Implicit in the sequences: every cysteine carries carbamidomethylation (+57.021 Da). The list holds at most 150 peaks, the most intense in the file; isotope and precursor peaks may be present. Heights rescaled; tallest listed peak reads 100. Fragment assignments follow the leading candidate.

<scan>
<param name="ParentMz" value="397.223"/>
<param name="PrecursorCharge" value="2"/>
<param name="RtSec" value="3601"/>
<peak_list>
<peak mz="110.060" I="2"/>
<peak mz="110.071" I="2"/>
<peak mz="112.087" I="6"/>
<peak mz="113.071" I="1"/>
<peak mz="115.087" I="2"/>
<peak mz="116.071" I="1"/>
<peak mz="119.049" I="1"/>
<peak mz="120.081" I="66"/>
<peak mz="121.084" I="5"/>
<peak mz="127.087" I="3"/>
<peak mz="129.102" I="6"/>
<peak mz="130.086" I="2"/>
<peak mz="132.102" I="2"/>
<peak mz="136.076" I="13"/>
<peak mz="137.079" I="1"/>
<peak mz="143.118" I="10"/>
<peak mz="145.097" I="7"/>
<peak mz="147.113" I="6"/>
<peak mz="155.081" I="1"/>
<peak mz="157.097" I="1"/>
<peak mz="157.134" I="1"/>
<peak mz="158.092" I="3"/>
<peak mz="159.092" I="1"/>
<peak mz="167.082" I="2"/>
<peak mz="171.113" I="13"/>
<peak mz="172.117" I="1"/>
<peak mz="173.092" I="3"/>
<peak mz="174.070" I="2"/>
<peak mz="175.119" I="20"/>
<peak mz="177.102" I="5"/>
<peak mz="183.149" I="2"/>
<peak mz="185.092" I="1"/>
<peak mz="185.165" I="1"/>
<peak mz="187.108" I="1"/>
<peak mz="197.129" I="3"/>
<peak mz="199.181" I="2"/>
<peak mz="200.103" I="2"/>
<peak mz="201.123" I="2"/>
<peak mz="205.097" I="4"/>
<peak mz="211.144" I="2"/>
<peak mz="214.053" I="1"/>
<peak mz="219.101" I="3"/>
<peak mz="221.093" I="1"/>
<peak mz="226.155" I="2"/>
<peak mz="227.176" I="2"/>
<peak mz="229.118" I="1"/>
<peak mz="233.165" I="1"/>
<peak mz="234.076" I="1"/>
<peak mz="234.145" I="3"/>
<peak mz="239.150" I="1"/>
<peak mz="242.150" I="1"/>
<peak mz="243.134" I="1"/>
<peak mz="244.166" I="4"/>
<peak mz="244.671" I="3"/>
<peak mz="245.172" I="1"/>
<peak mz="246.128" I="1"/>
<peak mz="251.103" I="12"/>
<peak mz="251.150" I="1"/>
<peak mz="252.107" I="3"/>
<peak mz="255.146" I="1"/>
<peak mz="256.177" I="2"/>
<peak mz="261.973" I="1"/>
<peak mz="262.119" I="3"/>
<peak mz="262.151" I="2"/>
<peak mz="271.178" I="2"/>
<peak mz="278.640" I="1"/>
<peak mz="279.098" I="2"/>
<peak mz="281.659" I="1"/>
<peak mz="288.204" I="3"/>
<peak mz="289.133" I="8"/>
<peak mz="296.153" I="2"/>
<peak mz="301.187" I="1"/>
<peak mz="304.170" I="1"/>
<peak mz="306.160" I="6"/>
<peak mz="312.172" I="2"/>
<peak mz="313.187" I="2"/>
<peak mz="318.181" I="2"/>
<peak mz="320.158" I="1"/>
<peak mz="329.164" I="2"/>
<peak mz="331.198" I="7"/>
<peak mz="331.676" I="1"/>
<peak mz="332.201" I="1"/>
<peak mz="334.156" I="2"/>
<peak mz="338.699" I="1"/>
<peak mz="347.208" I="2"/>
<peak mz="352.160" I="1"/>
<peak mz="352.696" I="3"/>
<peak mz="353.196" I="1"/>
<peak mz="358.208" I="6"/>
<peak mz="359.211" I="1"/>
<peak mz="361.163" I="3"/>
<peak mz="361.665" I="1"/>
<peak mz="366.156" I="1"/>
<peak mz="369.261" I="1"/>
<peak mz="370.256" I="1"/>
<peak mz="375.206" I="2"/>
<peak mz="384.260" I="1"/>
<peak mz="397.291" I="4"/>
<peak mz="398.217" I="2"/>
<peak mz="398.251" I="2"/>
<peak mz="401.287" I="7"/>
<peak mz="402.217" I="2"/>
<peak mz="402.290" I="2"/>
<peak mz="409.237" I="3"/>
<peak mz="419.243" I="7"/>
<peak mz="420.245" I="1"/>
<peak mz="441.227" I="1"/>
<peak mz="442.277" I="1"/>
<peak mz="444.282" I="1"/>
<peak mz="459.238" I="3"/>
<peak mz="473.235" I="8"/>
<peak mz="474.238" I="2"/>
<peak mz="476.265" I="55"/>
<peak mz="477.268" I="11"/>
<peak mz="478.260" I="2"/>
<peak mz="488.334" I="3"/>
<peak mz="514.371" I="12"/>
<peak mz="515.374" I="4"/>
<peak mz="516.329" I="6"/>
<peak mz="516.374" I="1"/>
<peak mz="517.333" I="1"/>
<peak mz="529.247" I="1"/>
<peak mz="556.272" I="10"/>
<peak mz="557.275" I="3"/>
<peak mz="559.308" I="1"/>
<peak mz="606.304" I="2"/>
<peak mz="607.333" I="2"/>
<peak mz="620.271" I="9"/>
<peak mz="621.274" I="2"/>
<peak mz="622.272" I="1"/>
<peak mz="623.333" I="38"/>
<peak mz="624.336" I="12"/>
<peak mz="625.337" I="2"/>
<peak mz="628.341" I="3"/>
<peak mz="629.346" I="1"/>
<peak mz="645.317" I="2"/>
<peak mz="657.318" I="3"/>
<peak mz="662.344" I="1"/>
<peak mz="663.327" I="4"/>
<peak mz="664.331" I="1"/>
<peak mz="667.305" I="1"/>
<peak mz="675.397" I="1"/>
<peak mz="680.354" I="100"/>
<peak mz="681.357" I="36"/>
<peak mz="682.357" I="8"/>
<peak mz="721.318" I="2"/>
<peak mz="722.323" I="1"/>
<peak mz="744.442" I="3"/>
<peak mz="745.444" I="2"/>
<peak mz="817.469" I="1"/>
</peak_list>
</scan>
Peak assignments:
175.119	y1+ +R
306.160	y2+ +M
419.243	y3+ +L
476.265	y4+ +G
623.333	y5+ +F
312.172	y5++
680.354	y6+ +G
171.113	b2+ +LG
318.181	b3+ +F
375.206	b4+ +G
158.092	y1-NH3+
289.133	y2-NH3+
402.217	y3-NH3+
459.238	y4-NH3+
606.304	y5-NH3+
663.327	y6-NH3+
143.118	a2+
347.208	a4+
177.102	int GF-CO
205.097	int GF
262.119	int GFG
112.087	R-NH3 immonium
120.081	F immonium
121.084	F immonium isotope
172.117	b2+ isotope
420.245	y3+ isotope
477.268	y4+ isotope
624.336	y5+ isotope
625.337	y5+ 2nd isotope
664.331	y6-NH3+ isotope
681.357	y6+ isotope
682.357	y6+ 2nd isotope
ID: LGFGLMR - near certain, 99%
PTMs: none; Chemical formula: C36H60N10O8S; Theoretical neutral mass: 792.4316 Da; Matched intensity: 61%; Bonds covered: 6 of 6; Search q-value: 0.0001; Residues the ladder does not order: none

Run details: Taxonomy: Dehalobacter restrictus. Protease used: trypsin. The peptide ions were fragmented by HCD; the mass spectrometer was Orbitrap Exploris 480.